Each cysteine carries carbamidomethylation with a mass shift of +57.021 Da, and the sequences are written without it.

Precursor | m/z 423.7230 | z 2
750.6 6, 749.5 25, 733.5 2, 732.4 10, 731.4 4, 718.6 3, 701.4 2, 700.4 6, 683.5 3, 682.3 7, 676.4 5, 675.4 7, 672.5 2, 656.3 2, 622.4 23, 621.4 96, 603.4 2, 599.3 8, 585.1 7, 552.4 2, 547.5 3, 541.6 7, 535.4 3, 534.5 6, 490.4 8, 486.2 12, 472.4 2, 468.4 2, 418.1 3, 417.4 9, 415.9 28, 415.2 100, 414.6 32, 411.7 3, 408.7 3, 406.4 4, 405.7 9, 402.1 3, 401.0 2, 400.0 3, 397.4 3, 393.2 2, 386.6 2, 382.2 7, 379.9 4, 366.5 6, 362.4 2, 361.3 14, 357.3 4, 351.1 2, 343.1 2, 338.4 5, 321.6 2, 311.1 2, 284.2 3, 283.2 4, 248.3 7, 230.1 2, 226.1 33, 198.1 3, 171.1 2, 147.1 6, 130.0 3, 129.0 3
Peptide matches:
- PQMEITK: 99%
Modified residues: none
Measured neutral mass: 845.431 Da
Matched peaks: y1 147.1; a2 198.1; b2 226.1; y2 248.3; b3 357.3; y3 361.3; y3 M+1 362.4; parent-H2O 2+ 414.6; y4-H2O 472.4; b4 486.2; y4 490.4; b5 599.3; y5-H2O 603.4; y5 621.4; y5 M+1 622.4; b6 700.4; b6 M+1 701.4; y6-H2O 731.4; y6-NH3 732.4; y6-NH3 M+1 733.5; y6 749.5; y6 M+1 750.6

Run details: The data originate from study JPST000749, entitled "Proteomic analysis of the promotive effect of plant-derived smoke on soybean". Proteolysis was carried out with trypsin. Note that the instrument was LTQ Orbitrap. Fragments were measured at unit resolution, so match them within 0.5 m/z.